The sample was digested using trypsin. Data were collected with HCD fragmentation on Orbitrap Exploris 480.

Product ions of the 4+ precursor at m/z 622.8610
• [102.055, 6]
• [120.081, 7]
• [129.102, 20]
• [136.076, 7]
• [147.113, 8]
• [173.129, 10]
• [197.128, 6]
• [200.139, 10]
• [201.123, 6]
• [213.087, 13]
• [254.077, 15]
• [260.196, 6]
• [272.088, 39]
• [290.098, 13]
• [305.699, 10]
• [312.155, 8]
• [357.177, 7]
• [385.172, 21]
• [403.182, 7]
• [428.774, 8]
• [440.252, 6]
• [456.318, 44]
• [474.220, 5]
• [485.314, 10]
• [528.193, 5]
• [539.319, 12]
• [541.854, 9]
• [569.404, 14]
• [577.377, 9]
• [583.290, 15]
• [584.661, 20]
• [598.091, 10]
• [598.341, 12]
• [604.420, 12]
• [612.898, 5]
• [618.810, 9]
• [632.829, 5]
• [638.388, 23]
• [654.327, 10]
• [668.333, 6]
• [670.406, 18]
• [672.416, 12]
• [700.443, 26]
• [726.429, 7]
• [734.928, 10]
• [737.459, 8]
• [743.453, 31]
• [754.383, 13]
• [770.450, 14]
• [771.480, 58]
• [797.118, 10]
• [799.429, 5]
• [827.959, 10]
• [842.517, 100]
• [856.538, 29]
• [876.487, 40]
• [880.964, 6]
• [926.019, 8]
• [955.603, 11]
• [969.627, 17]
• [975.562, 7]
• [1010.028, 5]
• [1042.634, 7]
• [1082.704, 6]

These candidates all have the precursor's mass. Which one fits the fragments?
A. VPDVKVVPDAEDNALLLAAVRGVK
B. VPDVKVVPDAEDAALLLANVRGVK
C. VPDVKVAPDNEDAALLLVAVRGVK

The answer is B. Totals of matched b and y ions: 19 for A, 28 for B and 10 for C.

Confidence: very strong, 99%
Fragment assignments: 147.113 (y1), 672.416 (y6), 743.453 (y7), 856.538 (y8), 428.774 (y8²⁺), 969.627 (y9), 485.314 (y9²⁺), 1082.704 (y10), 541.854 (y10²⁺), 577.377 (y11²⁺), 612.898 (y12²⁺), 670.406 (y13²⁺), 734.928 (y14²⁺), 770.450 (y15²⁺), 827.959 (y16²⁺), 876.487 (y17²⁺), 584.661 (y17³⁺), 926.019 (y18²⁺), 975.562 (y19²⁺), 726.429 (y21³⁺), 797.118 (y23³⁺), 598.091 (y23⁴⁺), 197.128 (b2), 312.155 (b3), 539.319 (b5), 638.388 (b6), 737.459 (b7), 632.829 (b12²⁺), 668.333 (b13²⁺), 129.102 (y1-H2O), 440.252 (PDVK internal), 528.193 (PDAED internal), 102.055 (imm. E), 598.341 (y23⁴⁺ M+1)
Likely co-fragmented peptide: DSSIAAMLPVLK (2+), giving 260.196 (y2), 290.098 (b3), 403.182 (b4), 456.318 (y4), 474.220 (b5), 569.404 (y5), 700.443 (y6), 771.480 (y7), 842.517 (y8), 955.603 (y9), 1042.634 (y10)